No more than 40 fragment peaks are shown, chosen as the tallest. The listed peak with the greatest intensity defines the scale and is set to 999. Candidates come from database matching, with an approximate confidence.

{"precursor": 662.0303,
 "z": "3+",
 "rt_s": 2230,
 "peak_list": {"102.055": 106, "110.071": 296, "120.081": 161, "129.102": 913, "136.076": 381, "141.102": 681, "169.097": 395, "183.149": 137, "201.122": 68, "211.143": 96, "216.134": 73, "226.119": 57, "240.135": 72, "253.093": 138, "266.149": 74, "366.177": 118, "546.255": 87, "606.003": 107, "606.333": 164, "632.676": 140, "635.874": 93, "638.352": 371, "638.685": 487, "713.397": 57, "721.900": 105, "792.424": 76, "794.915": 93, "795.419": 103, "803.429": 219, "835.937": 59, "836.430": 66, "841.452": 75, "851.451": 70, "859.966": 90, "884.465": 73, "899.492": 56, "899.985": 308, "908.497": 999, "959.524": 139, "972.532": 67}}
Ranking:
#1 APPLYGDLGKHARDLFSK-(amid) | 0.90
Molecular formula: C91H142N26O24
Mass error: +0.0 ppm
Share of listed intensity explained: 86%
Backbone bonds with an ion: 8 of 17
Measured neutral mass: 1983.069 Da
Order not shown by the fragments: G6-D7, L8-G9, H11-K18
Peak assignments: Imm-H at 110.071, Imm-F at 120.081, y1-NH3 at 129.102, Imm-Y at 136.076, a2 at 141.102, b2 at 169.097, int(PL-CO) at 183.149, int(PL) at 211.143, y2-NH3 at 216.134, b3 at 266.149, int(PLYGD) at 546.255, y16+++ at 606.003, y16+++ iso1 at 606.333, y11++ at 635.874, y17+++ at 638.352, y17+++ iso1 at 638.685, y13-NH3++ at 713.397, y13++ at 721.900, y14-NH3++ at 794.915, y14-NH3++ iso1 at 795.419, y14++ at 803.429, y15-NH3++ at 851.451, y15++ at 859.966, b9 at 884.465, y16-H2O++ at 899.492, y16-NH3++ at 899.985, y16++ at 908.497, y8 at 972.532

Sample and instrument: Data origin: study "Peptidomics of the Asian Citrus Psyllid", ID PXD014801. Origin (species): Diaphorina citri. There was no protease digestion in this experiment. The experiment used Orbitrap Fusion Lumos as its mass spectrometer.